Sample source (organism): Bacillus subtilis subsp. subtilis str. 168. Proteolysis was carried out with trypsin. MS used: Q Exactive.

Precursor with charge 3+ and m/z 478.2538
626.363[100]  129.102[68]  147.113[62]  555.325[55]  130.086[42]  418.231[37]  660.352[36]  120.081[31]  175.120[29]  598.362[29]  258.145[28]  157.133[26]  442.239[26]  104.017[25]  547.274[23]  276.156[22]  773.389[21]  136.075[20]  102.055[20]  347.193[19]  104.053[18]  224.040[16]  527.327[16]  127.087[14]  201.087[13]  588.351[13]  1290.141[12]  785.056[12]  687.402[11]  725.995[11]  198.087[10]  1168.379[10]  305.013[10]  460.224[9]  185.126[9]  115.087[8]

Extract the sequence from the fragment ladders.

In neutral form, the 3+ precursor at m/z 478.2538 has a mass of 1431.740 Da.

The y series goes from the C-terminus, and its starting value is water plus a proton (19.018):
y1 147.113: +128.095 = K
y2 276.156: +129.043 = E
y3 347.193: +71.037 = A
y4 418.231: +71.038 = A
y5 547.274: +129.043 = E
y6 660.352: +113.078 = L/I
Last y ion to whole peptide (MH+): 772.39 = a stretch that the mass alone does not identify

From a start of one proton (1.007), the b ions read from the N-terminal end:
b ion 442.239: +441.232 = a stretch that the mass alone does not identify
b ion 555.325: +113.086 = L/I
b ion 626.363: +71.038 = A
b ion 773.389: +147.026 = M(+15.99)

Together the steps give <gap 441.232>LAM[Oxidation]LEAAEK, with each open stretch written as its mass. Mass does not tell L from I, so L stands for either.

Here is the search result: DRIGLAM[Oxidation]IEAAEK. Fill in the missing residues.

DRIG accounts for the 441.232 gap (calc. 441.234).
Peptide mass: 1431.739 Da (calculated).

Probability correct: 99%
Peak annotations: {"immonium E": 102.055, "immonium M": 104.053, "y1-H2O": 129.102, "y1-NH3": 130.086, "y1": 147.113, "internal-EA": 201.087, "y2-H2O": 258.145, "y2": 276.156, "y3": 347.193, "y4": 418.231, "b4": 442.239, "a5": 527.327, "y5": 547.274, "b5": 555.325, "b6": 626.363, "y6": 660.352, "b7": 773.389}